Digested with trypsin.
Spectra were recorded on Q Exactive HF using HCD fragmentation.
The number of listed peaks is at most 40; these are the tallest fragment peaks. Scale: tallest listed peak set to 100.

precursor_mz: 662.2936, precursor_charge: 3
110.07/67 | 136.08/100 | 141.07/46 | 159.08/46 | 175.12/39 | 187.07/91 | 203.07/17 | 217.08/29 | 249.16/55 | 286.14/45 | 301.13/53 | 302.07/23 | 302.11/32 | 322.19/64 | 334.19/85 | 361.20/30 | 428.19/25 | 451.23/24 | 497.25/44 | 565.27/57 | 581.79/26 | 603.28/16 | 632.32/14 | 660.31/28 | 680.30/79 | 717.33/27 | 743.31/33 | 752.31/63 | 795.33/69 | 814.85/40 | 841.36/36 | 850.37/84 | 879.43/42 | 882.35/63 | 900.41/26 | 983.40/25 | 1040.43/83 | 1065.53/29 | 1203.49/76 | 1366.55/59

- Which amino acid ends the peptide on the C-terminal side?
  It is arginine (R).

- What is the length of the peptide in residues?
  Number of residues: 17.

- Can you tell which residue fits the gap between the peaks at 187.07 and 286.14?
  It works out to 99.07, which fits valine (V) (residue mass 99.07).

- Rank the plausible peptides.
  #1 ADVPVHYYGTSDDNEFR 99%

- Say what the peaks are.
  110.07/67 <imm(H)> | 136.08/100 <imm(Y)> | 141.07/46 <unknown> | 159.08/46 <a2> | 175.12/39 <y1> | 187.07/91 <b2> | 203.07/17 <int SD> | 217.08/29 <unknown> | 249.16/55 <unknown> | 286.14/45 <b3> | 301.13/53 <int HY> | 302.07/23 <unknown> | 302.11/32 <unknown> | 322.19/64 <y2> | 334.19/85 <int PVH> | 361.20/30 <unknown> | 428.19/25 <unknown> | 451.23/24 <y3> | 497.25/44 <int PVHY> | 565.27/57 <y4> | 581.79/26 <unknown> | 603.28/16 <unknown> | 632.32/14 <unknown> | 660.31/28 <int PVHYY> | 680.30/79 <y5> | 717.33/27 <unknown> | 743.31/33 <y12-H2O++> | 752.31/63 <y12++> | 795.33/69 <y6> | 814.85/40 <unknown> | 841.36/36 <y14-H2O++> | 850.37/84 <y14++> | 879.43/42 <unknown> | 882.35/63 <y7> | 900.41/26 <unknown> | 983.40/25 <y8> | 1040.43/83 <y9> | 1065.53/29 <unknown> | 1203.49/76 <y10> | 1366.55/59 <y11>

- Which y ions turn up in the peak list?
  y1, y2, y3, y4, y5, y6, y7, y8, y9, y10, y11, y12 and y14.